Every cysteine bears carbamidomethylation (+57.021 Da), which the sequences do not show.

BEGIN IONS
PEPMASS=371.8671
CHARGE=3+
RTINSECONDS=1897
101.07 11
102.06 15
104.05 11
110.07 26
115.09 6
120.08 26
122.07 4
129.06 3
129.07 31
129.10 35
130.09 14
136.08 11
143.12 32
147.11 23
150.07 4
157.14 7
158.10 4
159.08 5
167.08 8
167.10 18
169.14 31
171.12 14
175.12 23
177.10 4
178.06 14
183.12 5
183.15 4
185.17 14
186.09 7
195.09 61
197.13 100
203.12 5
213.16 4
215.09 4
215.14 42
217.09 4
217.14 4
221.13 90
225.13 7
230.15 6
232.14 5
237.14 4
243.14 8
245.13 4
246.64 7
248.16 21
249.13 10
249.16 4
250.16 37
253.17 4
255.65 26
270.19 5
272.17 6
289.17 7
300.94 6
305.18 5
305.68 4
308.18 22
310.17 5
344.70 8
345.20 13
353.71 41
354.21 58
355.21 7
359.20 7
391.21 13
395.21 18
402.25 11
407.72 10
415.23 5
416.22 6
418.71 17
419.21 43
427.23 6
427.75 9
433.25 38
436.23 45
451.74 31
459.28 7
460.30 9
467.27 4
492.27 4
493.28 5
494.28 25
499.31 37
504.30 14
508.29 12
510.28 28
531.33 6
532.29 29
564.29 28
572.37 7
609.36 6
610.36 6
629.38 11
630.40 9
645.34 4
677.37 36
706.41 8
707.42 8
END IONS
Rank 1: EIGHLMGQTK (confidence 99%)
Formula: C47H80N14O15S | Calculated mass: 1112.5648 Da | Error: +13.1 ppm | Bond coverage: 7 of 9 | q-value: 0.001 | Order taken from the database: E1-I2, G7-Q8
Fragment annotation:
mz,ion
436.23,y8^2+
419.21,b4-H2O
215.14,a2
433.25,y4
677.37,y6
129.10,y1-H2O
532.29,b5-H2O
564.29,y5
110.07,imm H
147.11,y1
308.18,int. IGH
248.16,y2
102.06,a1
130.09,y1-NH3
104.05,imm M
101.07,imm Q
407.72,y7^2+
243.14,b2
225.13,b2-H2O
359.20,y3-NH3
416.22,y4-NH3
230.15,y2-H2O
415.23,y4-H2O

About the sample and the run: Digestion protease: trypsin. Measured on Q Exactive HF-X (HCD).